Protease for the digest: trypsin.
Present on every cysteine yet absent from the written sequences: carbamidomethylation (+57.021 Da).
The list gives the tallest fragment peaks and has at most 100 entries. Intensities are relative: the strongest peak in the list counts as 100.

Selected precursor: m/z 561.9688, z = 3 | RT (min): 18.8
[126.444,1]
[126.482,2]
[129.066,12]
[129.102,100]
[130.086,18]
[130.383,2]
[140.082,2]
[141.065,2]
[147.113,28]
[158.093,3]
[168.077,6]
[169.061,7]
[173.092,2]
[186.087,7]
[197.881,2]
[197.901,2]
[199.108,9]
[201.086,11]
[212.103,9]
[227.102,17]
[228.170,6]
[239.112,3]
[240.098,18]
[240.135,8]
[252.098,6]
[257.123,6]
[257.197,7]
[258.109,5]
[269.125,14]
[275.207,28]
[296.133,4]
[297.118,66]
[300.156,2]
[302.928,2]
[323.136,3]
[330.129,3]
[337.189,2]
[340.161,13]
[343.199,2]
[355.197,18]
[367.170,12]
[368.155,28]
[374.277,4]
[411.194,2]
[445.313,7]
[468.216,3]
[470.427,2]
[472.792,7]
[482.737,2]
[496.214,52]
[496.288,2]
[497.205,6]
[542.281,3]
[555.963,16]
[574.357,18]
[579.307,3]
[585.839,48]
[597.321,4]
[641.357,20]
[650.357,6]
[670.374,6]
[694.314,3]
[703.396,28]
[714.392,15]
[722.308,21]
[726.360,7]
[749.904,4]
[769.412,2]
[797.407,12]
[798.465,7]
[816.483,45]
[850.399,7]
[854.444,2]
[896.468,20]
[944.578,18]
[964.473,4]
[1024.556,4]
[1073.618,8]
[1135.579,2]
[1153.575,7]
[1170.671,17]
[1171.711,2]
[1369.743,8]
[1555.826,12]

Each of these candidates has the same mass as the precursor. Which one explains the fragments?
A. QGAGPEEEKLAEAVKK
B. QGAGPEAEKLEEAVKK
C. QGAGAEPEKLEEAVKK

QGAGAEPEKLEEAVKK (C).

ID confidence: 0.99
Ion assignments:
129.066 → internal GA
129.102 → y1-H2O
130.086 → y1-NH3
147.113 → y1
158.093 → a2
168.077 → b2-H2O
169.061 → b2-NH3
173.092 → internal AE-CO
186.087 → b2
199.108 → internal EP-CO
201.086 → internal AE
227.102 → internal EP
228.170 → internal VK
239.112 → b3-H2O
240.098 → b3-NH3
257.123 → b3
257.197 → y2-H2O
258.109 → internal GAE
275.207 → y2
296.133 → b4-H2O
297.118 → b4-NH3
300.156 → internal EAV
330.129 → internal EEA
337.189 → internal PEK-H2O
343.199 → y6-H2O^2
355.197 → internal PEK
367.170 → b5-H2O
368.155 → b5-NH3
374.277 → y3
445.313 → y4
472.792 → y8^2
482.737 → b10-NH3^2
496.214 → b6-H2O
497.205 → b6-NH3
555.963 → prec-H2O^3
574.357 → y5
585.839 → y10^2
597.321 → internal PEKLE
641.357 → y11-H2O^2
650.357 → y11^2
703.396 → y6
714.392 → y13^2
722.308 → b8-H2O
726.360 → internal PEKLEE
749.904 → y14^2
769.412 → y15-H2O^2
798.465 → y7-H2O
816.483 → y7
850.399 → b9-H2O
944.578 → y8
964.473 → b10-NH3
1073.618 → y9
1170.671 → y10
1555.826 → y15